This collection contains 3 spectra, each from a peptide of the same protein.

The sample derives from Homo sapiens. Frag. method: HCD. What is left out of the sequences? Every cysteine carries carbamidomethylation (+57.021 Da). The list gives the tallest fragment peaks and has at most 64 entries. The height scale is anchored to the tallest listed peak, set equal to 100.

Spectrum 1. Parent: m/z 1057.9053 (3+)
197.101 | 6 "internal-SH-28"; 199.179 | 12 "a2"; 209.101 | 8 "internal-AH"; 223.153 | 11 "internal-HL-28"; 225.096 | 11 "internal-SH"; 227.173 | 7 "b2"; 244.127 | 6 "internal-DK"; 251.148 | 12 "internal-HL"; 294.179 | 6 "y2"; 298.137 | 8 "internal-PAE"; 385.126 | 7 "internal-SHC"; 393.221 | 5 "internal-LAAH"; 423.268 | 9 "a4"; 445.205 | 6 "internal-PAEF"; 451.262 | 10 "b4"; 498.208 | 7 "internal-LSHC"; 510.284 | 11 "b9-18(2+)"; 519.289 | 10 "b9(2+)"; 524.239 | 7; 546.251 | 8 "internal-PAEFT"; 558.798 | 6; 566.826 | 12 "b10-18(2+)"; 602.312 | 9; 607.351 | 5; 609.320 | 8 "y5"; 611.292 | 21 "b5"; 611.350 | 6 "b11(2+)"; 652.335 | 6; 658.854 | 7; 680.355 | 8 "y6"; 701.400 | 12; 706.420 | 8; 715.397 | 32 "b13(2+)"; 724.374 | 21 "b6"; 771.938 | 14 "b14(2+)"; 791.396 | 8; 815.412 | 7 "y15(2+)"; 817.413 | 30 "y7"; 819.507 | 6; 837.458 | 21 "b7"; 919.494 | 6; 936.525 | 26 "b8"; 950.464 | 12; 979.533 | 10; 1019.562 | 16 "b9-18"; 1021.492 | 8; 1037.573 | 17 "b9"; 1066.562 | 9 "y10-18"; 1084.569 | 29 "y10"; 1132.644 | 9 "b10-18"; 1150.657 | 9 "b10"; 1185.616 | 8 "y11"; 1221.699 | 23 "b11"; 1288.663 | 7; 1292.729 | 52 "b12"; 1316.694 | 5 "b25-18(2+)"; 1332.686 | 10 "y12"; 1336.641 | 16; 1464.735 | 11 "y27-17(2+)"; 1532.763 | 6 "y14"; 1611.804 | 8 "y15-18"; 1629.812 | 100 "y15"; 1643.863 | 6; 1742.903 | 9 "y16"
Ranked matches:
#1 LLSHCLLVTLAAHLPAEFTPAVHASLDKF (99%)

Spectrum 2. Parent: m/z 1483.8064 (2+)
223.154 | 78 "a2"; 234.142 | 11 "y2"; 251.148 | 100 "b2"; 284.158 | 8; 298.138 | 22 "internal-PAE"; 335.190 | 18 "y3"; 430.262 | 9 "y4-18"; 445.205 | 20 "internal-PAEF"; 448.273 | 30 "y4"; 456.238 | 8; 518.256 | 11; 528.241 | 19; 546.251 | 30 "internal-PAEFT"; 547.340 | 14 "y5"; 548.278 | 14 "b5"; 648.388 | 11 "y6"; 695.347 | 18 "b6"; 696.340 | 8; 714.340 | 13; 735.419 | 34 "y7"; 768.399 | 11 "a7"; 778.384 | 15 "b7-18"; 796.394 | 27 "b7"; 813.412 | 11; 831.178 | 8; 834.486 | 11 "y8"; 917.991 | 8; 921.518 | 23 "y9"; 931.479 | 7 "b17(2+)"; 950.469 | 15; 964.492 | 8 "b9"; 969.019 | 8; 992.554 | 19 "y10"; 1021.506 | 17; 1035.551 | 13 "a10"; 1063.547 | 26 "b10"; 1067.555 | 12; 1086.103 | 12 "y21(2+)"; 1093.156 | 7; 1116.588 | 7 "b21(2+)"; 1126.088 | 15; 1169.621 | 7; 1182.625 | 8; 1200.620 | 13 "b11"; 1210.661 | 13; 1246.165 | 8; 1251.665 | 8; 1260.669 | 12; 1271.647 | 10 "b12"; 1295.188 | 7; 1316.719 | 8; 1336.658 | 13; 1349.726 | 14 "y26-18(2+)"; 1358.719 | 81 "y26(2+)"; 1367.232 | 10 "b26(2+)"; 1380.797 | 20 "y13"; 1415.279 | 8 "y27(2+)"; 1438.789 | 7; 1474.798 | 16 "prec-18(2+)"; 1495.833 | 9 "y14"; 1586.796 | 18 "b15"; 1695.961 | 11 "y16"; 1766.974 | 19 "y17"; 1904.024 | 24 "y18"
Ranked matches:
#1 HLPAEFTPAVHASLDKFLASVSTVLTSK (99%)

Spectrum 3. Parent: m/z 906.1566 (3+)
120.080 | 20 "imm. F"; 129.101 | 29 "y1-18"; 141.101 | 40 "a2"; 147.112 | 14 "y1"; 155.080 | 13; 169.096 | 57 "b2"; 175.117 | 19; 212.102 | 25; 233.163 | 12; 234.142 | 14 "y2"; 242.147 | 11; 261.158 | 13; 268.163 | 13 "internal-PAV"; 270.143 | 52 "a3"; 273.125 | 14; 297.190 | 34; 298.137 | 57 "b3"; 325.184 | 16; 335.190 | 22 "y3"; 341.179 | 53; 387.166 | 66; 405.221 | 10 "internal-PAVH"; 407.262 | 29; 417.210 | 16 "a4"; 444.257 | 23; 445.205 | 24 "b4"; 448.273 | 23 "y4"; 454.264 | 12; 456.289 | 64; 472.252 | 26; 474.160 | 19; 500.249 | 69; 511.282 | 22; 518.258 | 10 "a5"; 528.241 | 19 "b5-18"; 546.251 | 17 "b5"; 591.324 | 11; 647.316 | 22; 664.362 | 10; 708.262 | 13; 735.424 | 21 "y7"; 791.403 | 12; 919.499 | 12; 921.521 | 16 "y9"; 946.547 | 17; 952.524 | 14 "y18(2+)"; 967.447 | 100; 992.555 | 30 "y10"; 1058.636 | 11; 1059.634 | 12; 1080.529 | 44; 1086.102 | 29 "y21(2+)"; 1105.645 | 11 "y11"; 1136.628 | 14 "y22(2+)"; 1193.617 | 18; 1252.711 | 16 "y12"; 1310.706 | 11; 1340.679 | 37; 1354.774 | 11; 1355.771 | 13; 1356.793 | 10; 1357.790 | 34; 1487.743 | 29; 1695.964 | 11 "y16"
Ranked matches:
#1 PAEFTPAVHASLDKFLASVSTVLTSK (99%)

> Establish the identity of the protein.
Hemoglobin subunit alpha (HBA1, P69905).

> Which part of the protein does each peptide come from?
LLSHCLLVTLAAHLPAEFTPAVHASLDKF (101-129), HLPAEFTPAVHASLDKFLASVSTVLTSK (113-140), PAEFTPAVHASLDKFLASVSTVLTSK (115-140).

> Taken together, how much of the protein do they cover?
Residues covered: 40; residues in the protein: 142; coverage: 28%.